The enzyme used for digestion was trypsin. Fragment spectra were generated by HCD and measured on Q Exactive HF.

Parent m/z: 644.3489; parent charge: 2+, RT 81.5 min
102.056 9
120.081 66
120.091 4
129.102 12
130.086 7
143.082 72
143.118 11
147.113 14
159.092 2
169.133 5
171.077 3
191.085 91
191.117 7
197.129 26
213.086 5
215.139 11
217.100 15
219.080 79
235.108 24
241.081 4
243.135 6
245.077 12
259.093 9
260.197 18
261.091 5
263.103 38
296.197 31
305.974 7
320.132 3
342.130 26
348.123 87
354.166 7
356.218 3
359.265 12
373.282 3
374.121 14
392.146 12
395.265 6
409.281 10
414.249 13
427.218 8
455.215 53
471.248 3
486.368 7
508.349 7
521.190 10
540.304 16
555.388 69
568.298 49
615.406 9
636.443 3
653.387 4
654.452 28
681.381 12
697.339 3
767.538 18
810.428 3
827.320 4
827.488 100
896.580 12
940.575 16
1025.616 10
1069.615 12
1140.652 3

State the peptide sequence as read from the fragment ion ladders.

Neutral mass 1286.683 Da (precursor m/z 644.3489, 2+).

y ladder as read from the C-terminus, with water plus a proton (19.018) as the base:
y1 147.113: +128.095 = K
y2 260.197: +113.084 = L/I
y3 373.282: +113.085 = L/I
y4 486.368: +113.086 = L/I
y5 615.406: +129.038 = E
y7 827.488: +212.082 = a mass that would fit D + P
y8 940.575: +113.087 = L/I
y9 1069.615: +129.040 = E
Interval from the last y ion to the full peptide (MH+): 218.08 = a mass that would fit A + M(+15.99), or M + S

Take a proton (1.007) as the start and read the b series from the N-terminus:
b2 219.080: +218.073 = a mass that would fit A + M(+15.99), or M + S
b3 348.123: +129.043 = E

That gives [218.073]EL[212.082]ELLLK; these steps do not settle the rest. L stands for leucine or isoleucine, which have the same mass.

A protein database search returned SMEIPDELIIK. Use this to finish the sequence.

218.073: SM, 218.073 by calculation
212.082: PD, 212.080 by calculation
Whole peptide: calculated 1286.679 Da, measured 1286.683.

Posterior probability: 0.99
Fragment matches: 102.056 (immonium E), 129.102 (y(1)-H2O), 130.086 (y(1)-NH3), 147.113 (y(1)), 191.085 (a(2)), 219.080 (b(2)), 260.197 (y(2)), 342.130 (int. PDE), 348.123 (b(3)), 356.218 (int. ELI), 373.282 (y(3)), 414.249 (y(7) 2+), 455.215 (int. EIPD), 471.248 (int. DELI), 486.368 (y(4)), 568.298 (int. PDELI), 615.406 (y(5)), 681.381 (int. PDELII), 827.488 (y(7)), 940.575 (y(8)), 1069.615 (y(9))
Likely interfering peptide: FDEEIVPVVIK (2+, m/z 644.37): 263.103 (b(2)), 359.265 (y(3)), 392.146 (b(3)), 521.190 (b(4)), 555.388 (y(5)), 654.452 (y(6)), 767.538 (y(7)), 896.580 (y(8)), 1140.652 (y(10))